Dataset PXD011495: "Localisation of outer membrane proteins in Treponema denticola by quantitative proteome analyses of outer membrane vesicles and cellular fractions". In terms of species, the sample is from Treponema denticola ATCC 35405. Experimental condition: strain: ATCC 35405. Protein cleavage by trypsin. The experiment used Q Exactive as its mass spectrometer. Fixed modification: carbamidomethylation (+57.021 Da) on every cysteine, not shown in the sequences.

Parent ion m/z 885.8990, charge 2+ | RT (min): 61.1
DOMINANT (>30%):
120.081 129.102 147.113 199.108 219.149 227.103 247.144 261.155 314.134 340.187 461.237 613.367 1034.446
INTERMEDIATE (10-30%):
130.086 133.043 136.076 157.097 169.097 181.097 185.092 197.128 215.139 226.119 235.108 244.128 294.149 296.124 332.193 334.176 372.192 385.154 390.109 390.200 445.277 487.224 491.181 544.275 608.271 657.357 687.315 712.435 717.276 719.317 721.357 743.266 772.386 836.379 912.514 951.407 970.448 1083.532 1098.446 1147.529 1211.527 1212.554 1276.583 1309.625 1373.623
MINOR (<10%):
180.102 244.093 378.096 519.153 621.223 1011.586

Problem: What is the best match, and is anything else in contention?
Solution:
1) VFSPEIM(+15.99)DDLM(+15.99)AENK, probability 99%

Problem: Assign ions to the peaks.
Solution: 120.081 = imm(F) | 129.102 = y1-H2O | 130.086 = y1-NH3 | 147.113 = y1 | 219.149 = a2 | 244.128 = y2-NH3 | 247.144 = b2 | 261.155 = y2 | 296.124 = int(SPE-H2O) | 314.134 = int(SPE) | 334.176 = b3 | 340.187 = int(PEI) | 372.192 = y3-H2O | 378.096 = int(M(+15.99)DD) | 390.200 = y3 | 461.237 = y4 | 487.224 = int(PEIM(+15.99)) | 491.181 = int(IM(+15.99)DD) | 544.275 = y5-CH4SO | 608.271 = y5 | 657.357 = y6-CH4SO | 687.315 = y12-CH4SO^2 | 717.276 = int(PEIM(+15.99)DD) | 719.317 = y12^2 | 721.357 = y6 | 772.386 = y7-CH4SO | 836.379 = y7 | 951.407 = y8 | 1034.446 = y9-CH4SO | 1098.446 = y9 | 1147.529 = y10-CH4SO | 1211.527 = y10 | 1373.623 = y12-CH4SO

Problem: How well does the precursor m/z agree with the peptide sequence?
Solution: Using the theoretical m/z of 885.8999, one obtains an error of -1.0 ppm.

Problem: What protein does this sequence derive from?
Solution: Oligoendopeptidase F, putative (TDE_2738, Q73J38), residues 134 to 148.

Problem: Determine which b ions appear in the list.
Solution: b2 and b3.

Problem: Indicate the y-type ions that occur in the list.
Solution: y1, y2, y3, y4, y5, y6, y7, y8, y9, y10 and y12.